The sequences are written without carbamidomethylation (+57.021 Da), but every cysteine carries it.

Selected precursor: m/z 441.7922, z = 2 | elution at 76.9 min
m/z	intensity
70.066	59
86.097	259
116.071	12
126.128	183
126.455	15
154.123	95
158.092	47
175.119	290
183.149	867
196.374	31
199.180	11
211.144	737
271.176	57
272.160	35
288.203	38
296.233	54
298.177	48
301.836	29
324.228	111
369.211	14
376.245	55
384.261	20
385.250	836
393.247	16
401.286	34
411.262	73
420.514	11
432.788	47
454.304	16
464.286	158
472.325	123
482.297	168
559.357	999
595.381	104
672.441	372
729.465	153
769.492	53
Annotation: immonium P = 70.066; immonium L/I = 86.097; y_1-NH3 = 158.092; y_1 = 175.119; a_2 = 183.149; b_2 = 211.144; y_2-NH3 = 271.176; y_2 = 288.203; b_3 = 298.177; y_7-H2O²⁺ = 376.245; y_7²⁺ = 385.250; b_4-H2O = 393.247; b_4 = 411.262; precursor-H2O²⁺ = 432.788; y_4 = 472.325; int PSLLA = 482.297; b_6 = 595.381; y_6 = 672.441; y_7 = 769.492
Call: LPSLLALR
P(correct): 85%
Close rivals: LPSLALLR (10%)
Two adjacent residues could be the other way round.
Molecular formula: C41H75N11O10; Calculated monoisotopic mass: 881.5698 Da; Mass error: +0.0 ppm; Matched intensity: 68%; Backbone bonds with an ion: 6 of 7; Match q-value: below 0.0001; Protein match: uS12 prolyl 3,4-dihydroxylase (SMACR_00456, A0A8S8ZSL8); Measured neutral mass: 881.570 Da; Residues whose order the peaks leave open: L5-A6

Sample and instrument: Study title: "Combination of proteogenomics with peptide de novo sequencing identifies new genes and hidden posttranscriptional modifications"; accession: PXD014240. The specimen is from Sordaria macrospora. Sample details: strain: R19027 (wild type); genotype: wild type; genome: PRJNA391581; material: mycelium; time: 7 days; medium: BMM liquid medium; method: trypsin digestion, pH 8. Cleavage enzyme: trypsin.